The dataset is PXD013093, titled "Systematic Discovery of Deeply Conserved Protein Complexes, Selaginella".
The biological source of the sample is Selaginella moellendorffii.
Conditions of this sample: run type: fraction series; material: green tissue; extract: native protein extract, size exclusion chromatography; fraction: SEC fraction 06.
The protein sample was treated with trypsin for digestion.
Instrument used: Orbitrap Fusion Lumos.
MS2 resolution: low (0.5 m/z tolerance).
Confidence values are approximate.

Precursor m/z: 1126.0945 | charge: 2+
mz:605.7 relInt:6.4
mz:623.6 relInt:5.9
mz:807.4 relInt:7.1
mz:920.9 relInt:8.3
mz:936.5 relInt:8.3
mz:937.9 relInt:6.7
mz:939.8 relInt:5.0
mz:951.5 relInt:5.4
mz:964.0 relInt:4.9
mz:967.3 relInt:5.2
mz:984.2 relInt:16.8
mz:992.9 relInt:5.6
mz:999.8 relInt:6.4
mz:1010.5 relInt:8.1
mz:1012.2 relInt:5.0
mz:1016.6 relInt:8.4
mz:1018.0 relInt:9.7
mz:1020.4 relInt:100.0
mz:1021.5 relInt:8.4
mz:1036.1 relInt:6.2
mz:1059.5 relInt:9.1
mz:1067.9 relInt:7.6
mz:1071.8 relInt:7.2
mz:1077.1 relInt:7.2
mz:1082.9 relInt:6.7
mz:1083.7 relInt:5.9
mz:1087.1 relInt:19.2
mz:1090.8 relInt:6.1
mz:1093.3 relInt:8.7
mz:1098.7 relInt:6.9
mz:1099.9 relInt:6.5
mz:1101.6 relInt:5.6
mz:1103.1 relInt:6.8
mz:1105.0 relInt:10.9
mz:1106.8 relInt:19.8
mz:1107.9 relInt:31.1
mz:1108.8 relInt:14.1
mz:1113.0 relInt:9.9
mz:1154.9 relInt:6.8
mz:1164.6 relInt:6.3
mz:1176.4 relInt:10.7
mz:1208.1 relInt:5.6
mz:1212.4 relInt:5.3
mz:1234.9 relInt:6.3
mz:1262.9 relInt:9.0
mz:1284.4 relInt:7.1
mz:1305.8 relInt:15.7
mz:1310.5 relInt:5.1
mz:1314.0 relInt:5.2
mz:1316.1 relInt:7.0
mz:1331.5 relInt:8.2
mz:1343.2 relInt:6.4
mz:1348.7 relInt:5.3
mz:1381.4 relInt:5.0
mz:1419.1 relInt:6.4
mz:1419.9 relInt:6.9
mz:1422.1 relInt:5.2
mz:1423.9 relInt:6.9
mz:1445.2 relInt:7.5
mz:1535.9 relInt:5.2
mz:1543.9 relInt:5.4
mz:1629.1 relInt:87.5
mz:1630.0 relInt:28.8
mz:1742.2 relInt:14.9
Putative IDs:
  VLPSIIPILAQGLEDEDDGTR [90%]
Mods: none; Formula: C98H163N25O35; Theoretical neutral mass: 2250.1743 Da; Precursor error: +0.0 ppm; Matched intensity: 45%; Backbone bonds with an ion: 8 of 20; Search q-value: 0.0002; Measured neutral mass: 2250.174 Da; Residues the ladder does not order: V1-L2, P3-I5, P7-L9, G12-L13, D15-R21
What each peak is:
b6-H2O 605.7
b6 623.6
y8 936.5
b10-H2O 999.8
b10 1018.0
y19^2 1020.4
y10 1106.8
y11 1234.9
y12 1305.8
b13 1316.1
b14 1445.2
y15 1629.1
y15+i 1630.0
y16 1742.2